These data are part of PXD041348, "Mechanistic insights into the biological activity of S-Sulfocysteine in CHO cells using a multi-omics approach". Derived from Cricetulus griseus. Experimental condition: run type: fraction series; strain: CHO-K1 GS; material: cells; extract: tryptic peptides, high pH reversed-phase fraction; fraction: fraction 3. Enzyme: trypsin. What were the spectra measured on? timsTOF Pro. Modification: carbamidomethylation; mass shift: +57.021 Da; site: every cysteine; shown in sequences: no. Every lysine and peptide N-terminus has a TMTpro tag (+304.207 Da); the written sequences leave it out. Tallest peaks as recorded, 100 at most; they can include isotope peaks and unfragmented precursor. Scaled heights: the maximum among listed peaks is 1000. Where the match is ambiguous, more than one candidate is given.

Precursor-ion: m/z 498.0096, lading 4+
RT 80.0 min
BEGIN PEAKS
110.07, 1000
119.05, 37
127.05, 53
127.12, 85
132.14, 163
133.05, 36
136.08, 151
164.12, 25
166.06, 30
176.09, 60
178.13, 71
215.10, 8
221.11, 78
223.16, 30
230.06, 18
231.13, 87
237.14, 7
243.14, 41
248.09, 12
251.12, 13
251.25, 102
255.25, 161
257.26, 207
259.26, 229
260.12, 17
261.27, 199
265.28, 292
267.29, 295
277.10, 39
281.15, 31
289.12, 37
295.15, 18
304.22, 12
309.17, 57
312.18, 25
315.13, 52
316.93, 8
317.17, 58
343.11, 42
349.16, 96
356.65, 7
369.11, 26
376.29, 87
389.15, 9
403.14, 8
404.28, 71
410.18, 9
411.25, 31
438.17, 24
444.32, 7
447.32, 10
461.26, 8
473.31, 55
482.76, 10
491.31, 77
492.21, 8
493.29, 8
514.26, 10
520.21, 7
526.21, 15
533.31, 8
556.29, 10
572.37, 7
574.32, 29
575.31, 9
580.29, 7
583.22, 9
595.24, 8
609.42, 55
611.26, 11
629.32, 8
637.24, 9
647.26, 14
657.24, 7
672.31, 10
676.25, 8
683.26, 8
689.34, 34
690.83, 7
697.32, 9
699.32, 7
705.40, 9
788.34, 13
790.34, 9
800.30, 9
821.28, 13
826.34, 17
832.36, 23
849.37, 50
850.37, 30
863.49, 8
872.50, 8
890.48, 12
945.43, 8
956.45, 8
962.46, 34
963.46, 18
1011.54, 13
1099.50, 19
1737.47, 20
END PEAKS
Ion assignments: 312.18 -> y2 | 411.25 -> y3 | 574.32 -> y4 | 689.34 -> y5 | 849.37 -> y6 | 962.46 -> y7 | 1099.50 -> y8 | 404.28 -> b1 | 491.31 -> b2 | 705.40 -> b4 | 890.48 -> b6 | 295.15 -> y2-NH3 | 672.31 -> y5-NH3 | 945.43 -> y7-NH3 | 473.31 -> b2-H2O | 572.37 -> b3-H2O | 872.50 -> b6-H2O | 376.29 -> a1 | 438.17 -> DGQH internal | 526.21 -> HLCD internal | 110.07 -> imm H | 136.08 -> imm Y | 127.12 -> reporter ion | 132.14 -> reporter ion | 850.37 -> y6 isotope | 963.46 -> y7 isotope
Top hit: VSVDGQHLCDYVHR (prob. 90%)
Modified residues: only the fixed ones
Explained intensity: 41%
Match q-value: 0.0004
Observed mass: 1988.009 Da
Stretches of unproven order: V3-D4, G5-Q6, H13-R14